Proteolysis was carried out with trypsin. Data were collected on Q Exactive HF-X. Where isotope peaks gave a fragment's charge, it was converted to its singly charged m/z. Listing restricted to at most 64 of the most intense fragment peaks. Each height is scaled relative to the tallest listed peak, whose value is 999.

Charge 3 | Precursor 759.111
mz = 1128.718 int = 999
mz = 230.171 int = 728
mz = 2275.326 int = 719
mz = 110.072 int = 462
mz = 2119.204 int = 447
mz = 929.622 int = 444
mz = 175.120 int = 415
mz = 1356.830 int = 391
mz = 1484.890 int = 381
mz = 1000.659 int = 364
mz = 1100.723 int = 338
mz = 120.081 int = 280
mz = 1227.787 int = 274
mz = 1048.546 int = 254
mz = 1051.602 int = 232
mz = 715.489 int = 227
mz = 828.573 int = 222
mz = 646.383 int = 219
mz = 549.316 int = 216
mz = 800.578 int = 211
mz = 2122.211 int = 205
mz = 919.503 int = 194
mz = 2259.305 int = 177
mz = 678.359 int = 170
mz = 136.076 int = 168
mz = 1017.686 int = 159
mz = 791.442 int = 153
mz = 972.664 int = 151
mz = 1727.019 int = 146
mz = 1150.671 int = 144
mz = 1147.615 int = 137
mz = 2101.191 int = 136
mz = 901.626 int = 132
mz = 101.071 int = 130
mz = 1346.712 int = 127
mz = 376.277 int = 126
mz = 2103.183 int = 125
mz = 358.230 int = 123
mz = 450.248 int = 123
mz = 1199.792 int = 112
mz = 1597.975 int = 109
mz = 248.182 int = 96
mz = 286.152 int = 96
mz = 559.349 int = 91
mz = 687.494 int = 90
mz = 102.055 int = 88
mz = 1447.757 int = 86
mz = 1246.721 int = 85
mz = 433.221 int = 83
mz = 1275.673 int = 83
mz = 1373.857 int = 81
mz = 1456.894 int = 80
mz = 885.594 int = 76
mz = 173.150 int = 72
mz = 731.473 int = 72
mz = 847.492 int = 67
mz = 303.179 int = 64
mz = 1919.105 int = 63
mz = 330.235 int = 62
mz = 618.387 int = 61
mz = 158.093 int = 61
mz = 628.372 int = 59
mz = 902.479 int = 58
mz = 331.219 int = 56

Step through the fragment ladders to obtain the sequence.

The 3+ precursor ion, m/z 759.111, has neutral mass 2274.311 Da.

In the y series, reading runs from the C-terminus and begins at water plus a proton (19.018):
y1 175.120: +156.102 = R
y2 303.179: +128.059 = Q
y3 450.248: +147.069 = F
y4 549.316: +99.068 = V
y5 678.359: +129.043 = E
y6 791.442: +113.083 = L/I
y7 919.503: +128.061 = Q
y8 1048.546: +129.043 = E
y9 1147.615: +99.069 = V
y10 1275.673: +128.058 = Q
y11 1346.712: +71.039 = A
y12 1447.757: +101.045 = T
The whole peptide (MH+) lies 827.56 above the last y ion, matching a gap (residues unknown)

The b ladder begins at 1.007 (a proton) and is read from the N-terminus:
b1 358.230: +357.223 = Q with the terminal +229.16
b2 715.489: +357.259 = K(+229.16)
b3 828.573: +113.084 = L/I
b4 929.622: +101.049 = T
b5 1000.659: +71.037 = A
b6 1128.718: +128.059 = Q
b7 1227.787: +99.069 = V
b8 1356.830: +129.043 = E
b9 1484.890: +128.060 = Q
b10 1597.975: +113.085 = L/I
b11 1727.019: +129.044 = E

matched_peptide = [TMT6plex]-QK[TMT6plex]LTAQVEQLEVFQR; calculated_mass = 2274.310 Da. The mass differences alone cannot distinguish L from I.

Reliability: confident, 99%
Peaks accounted for: 175.120 y1 | 303.179 y2 | 450.248 y3 | 549.316 y4 | 678.359 y5 | 791.442 y6 | 919.503 y7 | 1048.546 y8 | 1147.615 y9 | 1275.673 y10 | 1346.712 y11 | 1447.757 y12 | 358.230 b1 | 715.489 b2 | 828.573 b3 | 929.622 b4 | 1000.659 b5 | 1128.718 b6 | 1227.787 b7 | 1356.830 b8 | 1484.890 b9 | 1597.975 b10 | 1727.019 b11 | 158.093 y1-17 | 286.152 y2-17 | 433.221 y3-17 | 902.479 y7-17 | 330.235 a1 | 687.494 a2 | 800.578 a3 | 901.626 a4 | 972.664 a5 | 1100.723 a6 | 1199.792 a7 | 1456.894 a9 | 2275.326 precursor | 101.071 Q immonium | 102.055 E immonium | 120.081 F immonium | 230.171 cleaved tag